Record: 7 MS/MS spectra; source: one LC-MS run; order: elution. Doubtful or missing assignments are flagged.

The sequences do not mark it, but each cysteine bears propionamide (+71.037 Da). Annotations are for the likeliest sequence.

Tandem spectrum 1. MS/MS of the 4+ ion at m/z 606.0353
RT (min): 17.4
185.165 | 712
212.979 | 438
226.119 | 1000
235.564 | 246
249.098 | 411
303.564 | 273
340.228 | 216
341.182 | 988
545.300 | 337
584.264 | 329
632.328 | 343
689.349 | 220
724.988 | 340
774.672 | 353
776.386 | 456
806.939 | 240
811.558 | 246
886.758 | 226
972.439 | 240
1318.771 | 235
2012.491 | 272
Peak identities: 185.165 (a2) | 545.300 (y5) | 632.328 (y6) | 689.349 (y7) | 776.386 (y8)
Proposed sequence: VLQHYQECDKAEESGSGNVQK with an M+1 precursor
Conf.: 60%
Competing matches: another sequence or form [40%]

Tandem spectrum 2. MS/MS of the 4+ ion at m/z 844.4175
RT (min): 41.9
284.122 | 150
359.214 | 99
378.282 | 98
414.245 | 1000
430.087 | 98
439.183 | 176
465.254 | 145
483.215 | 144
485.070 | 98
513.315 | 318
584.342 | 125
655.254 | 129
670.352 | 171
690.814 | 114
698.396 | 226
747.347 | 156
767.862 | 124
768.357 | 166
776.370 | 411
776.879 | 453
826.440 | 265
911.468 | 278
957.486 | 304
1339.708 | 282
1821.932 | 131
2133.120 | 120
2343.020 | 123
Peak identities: 284.122 (PGE internal) | 414.245 (y4) | 439.183 (PPED internal) | 483.215 (PGEAGA internal) | 513.315 (y5) | 584.342 (y6) | 655.254 (PPEDSE internal) | 670.352 (b13(2+)) | 698.396 (y7) | 747.347 (b7) | 767.862 (y15-17(2+)) | 768.357 (y15-17(2+) 13C) | 776.370 (y15(2+)) | 776.879 (y15(2+) 13C) | 826.440 (y8) | 911.468 (b19(2+)) | 957.486 (b9) | 1339.708 (b13) | 1821.932 (b19)
Proposed sequence: LHSSHGQPLPLATPGEAGAPPEDSEAQNAVPAAR with an M+2 precursor
Conf.: 90%
Bonds covered: 9 of 33
From protein: Molybdenum cofactor sulfurase (MOCOS, Q9N0E7)
Position in protein: 491-524
Order taken from the database: L1-Q7, P8-L9, P10-T13, P14-A19, P20-A26, P31-R34

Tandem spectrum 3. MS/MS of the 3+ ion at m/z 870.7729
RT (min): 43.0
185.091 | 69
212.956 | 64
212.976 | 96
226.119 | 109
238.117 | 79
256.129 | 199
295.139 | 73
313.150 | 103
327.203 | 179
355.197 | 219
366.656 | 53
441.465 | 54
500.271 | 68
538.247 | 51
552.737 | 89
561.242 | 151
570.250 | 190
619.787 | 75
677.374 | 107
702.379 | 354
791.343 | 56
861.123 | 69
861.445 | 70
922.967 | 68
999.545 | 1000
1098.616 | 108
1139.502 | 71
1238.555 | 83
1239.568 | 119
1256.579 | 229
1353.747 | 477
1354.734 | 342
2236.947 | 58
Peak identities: 185.091 (PS internal) | 226.119 (PQ internal) | 238.117 (PSA-18 internal) | 256.129 (PSA internal) | 295.139 (PQS-18 internal) | 313.150 (PQS internal) | 355.197 (VPSA internal) | 570.250 (b10-18(2+)) | 619.787 (b11-18(2+)) | 677.374 (y15(2+)) | 702.379 (y8) | 999.545 (y11) | 1098.616 (y12) | 1139.502 (b10-18) | 1238.555 (b11-18) | 1239.568 (b11-18 13C) | 1256.579 (b11) | 1353.747 (y15)
Proposed sequence: QNEKEEPQSSVPSAVPSLPAGSGVSK with an M+1 precursor
Conf.: 60%
Competing matches: another sequence or form [40%]

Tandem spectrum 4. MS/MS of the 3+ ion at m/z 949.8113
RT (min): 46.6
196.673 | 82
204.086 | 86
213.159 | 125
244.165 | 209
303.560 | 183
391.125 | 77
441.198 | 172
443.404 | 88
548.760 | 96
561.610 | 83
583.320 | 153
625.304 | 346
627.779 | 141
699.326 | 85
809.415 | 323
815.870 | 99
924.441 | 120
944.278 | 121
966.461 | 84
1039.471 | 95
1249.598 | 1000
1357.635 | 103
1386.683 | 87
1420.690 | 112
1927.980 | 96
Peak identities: 213.159 (b2) | 244.165 (y2) | 441.198 (PLDD internal) | 583.320 (y6) | 625.304 (y12(2+)) | 809.415 (y8) | 924.441 (y9) | 1039.471 (y10) | 1249.598 (y12)
Proposed sequence: LVPEKDSAASEAQTGLPLDDPEGPGQPK with an M+1 precursor
Conf.: 90%
Bonds covered: 7 of 27
From protein: ATP-binding cassette sub-family C member 6 (ABCC6, G5E626)
Position in protein: 894-921
Order taken from the database: L1-V2, P3-L16, P17-L18, P21-E22, G23-Q26, P27-K28

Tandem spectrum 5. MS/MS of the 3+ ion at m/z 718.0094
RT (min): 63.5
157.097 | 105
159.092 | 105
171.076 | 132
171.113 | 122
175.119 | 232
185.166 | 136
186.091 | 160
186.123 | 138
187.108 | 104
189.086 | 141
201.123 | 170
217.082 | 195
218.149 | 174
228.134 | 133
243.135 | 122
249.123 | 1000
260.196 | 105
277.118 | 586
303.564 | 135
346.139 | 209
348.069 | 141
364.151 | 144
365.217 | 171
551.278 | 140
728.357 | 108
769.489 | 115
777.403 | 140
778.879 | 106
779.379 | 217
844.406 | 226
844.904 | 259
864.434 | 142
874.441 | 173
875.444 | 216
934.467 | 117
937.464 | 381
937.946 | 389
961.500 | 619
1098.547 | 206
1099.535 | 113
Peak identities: 187.108 (SV internal) | 189.086 (ES-28 internal) | 201.123 (y2-17) | 217.082 (ES internal) | 218.149 (y2) | 243.135 (LE internal) | 249.123 (a2) | 277.118 (b2) | 346.139 (b3-18) | 364.151 (b3) | 365.217 (y3) | 728.357 (y13(2+)) | 777.403 (y7) | 778.879 (y14(2+)) | 779.379 (y14(2+) 13C) | 844.406 (y15(2+)) | 844.904 (y15(2+) 13C) | 864.434 (y8) | 937.464 (y17(2+)) | 961.500 (y9) | 1098.547 (y10)
Proposed sequence: FESVMTDLEHPSPSEVFAK with an M+2 precursor
Conf.: 99%
Bonds covered: 11 of 18
From protein: Centromere/kinetochore protein zw10 homolog (ZW10, A0AAF6DLP6)
Position in protein: 277-295
Order taken from the database: F1-E2, D7-E9, P13-V16, A18-K19

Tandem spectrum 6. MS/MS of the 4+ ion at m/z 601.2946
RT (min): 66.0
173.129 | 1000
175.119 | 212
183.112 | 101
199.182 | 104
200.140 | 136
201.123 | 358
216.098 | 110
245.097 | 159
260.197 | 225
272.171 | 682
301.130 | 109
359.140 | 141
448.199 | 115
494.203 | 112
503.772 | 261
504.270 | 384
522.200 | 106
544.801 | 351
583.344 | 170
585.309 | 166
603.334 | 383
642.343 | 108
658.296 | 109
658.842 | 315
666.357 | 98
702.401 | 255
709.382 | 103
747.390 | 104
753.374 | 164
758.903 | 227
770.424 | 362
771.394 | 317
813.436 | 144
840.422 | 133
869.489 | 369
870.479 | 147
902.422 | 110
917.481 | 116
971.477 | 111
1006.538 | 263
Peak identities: 173.129 (a2) | 175.119 (y1) | 183.112 (b2-18) | 201.123 (b2) | 245.097 (PM(ox) internal) | 272.171 (y2) | 301.130 (YH internal) | 359.140 (PM(ox)N internal) | 448.199 (FYH internal) | 503.772 (y8(2+)) | 504.270 (y8(2+) 13C) | 522.200 (PM(ox)NY internal) | 585.309 (y9(2+)) | 658.842 (y10(2+)) | 753.374 (y6-17) | 758.903 (y12(2+)) | 770.424 (y6) | 840.422 (y13(2+)) | 869.489 (y7) | 1006.538 (y8)
Proposed sequence: SLPM(ox)NYYTVFYHVQEQLPR with an M+1 precursor
Conf.: 60%
Competing matches: SLPM(ox)N(deam)YYTVFYHVQEQLPR [40%]
From protein: 2-hydroxyacyl-CoA lyase 1 (HACL1, F1MVP8)
Position in protein: 375-393

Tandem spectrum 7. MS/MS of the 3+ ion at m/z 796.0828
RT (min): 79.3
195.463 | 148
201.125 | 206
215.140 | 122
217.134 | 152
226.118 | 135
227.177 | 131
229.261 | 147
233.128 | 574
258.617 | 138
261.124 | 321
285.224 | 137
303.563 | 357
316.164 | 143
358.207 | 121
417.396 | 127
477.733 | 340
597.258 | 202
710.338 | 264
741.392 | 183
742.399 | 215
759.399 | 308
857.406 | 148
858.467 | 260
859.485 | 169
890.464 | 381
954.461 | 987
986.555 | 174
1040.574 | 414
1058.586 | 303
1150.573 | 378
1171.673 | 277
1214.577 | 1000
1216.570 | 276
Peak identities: 201.125 (LS internal) | 233.128 (PY-28 internal) | 261.124 (PY internal) | 316.164 (PFA internal) | 477.733 (y8(2+)) | 597.258 (y5) | 710.338 (y6) | 741.392 (b7-18) | 742.399 (b7-18 13C) | 759.399 (b7) | 857.406 (y7) | 858.467 (b8) | 890.464 (y8-64) | 954.461 (y8) | 1040.574 (b10-18) | 1058.586 (b10) | 1150.573 (y10-64) | 1171.673 (b11) | 1214.577 (y10)
Proposed sequence: KVEPFASVLSLPYPFISEM(ox)SK with an M+1 precursor
Conf.: 90%
Bonds covered: 8 of 20
From protein: Large ribosomal subunit protein uL1m (MRPL1, A6QPQ5)
Position in protein: 136-156
Order taken from the database: K1-S7, L9-S10, P12-Y13, S17-K21

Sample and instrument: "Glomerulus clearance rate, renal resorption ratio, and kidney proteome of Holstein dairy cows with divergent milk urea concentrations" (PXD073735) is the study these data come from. Sample from Bos taurus. Cleavage enzyme: trypsin. Instrument used: Q Exactive HF.